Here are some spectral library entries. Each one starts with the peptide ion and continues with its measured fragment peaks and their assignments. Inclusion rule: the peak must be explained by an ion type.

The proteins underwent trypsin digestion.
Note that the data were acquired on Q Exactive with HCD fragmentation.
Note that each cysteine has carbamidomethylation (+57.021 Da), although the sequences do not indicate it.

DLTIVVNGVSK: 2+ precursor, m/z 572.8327
84.081 67 = imm K-NH3
86.097 476 = imm L/I
88.040 43 = a1
129.102 106 = y1-H2O
130.086 34 = y1-NH3
147.113 62 = y1
171.149 22 = internal VV-CO
172.071 27 = internal NG
185.165 98 = internal IV-CO
187.144 404 = internal LT-CO
197.128 62 = internal LT-H2O
199.144 36 = internal VV
201.123 999 = a2
213.159 43 = internal IV
215.139 151 = internal LT
216.134 40 = y2-H2O
229.118 421 = b2
234.144 188 = y2
271.140 122 = internal VNG
302.170 17 = a3
312.155 403 = b3-H2O
314.207 41 = internal TIV
330.165 262 = b3
333.212 28 = y3
370.208 120 = internal VVNG
390.234 87 = y4
425.238 106 = b4-H2O
443.250 25 = b4
487.251 35 = y5-NH3
504.277 158 = y5
586.318 25 = y6-NH3
603.345 305 = y6
684.402 17 = y7-H2O
685.388 16 = y7-NH3
702.413 545 = y7
815.497 156 = y8
916.544 140 = y9
Certainty: very high, 99%

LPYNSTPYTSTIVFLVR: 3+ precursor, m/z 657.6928
136.076 244 = imm Y
175.119 286 = y1
183.149 98 = a2
185.165 100 = internal IV-CO
187.144 103 = internal TI-CO
197.128 115 = internal TI-H2O
211.144 77 = b2
213.160 80 = internal IV
215.139 273 = internal TI
219.149 60 = internal VF-CO
233.128 140 = internal PY-CO
247.144 91 = internal VF
257.160 97 = y2-NH3
261.123 129 = internal PY
261.159 61 = internal FL
274.187 111 = y2
344.160 83 = internal TPY-H2O
360.228 87 = internal IVF
362.170 84 = internal TPY
370.245 53 = y3-NH3
375.166 138 = internal PYN
387.271 178 = y3
488.251 60 = b4
534.340 641 = y4
563.246 61 = internal PYNST
633.408 999 = y5
676.330 249 = b6
746.491 336 = y6
847.539 191 = y7
934.572 209 = y8
936.445 143 = b8
1035.619 96 = y9
1106.513 48 = b10-H2O
1207.563 85 = b11-H2O
Certainty: very high, 99%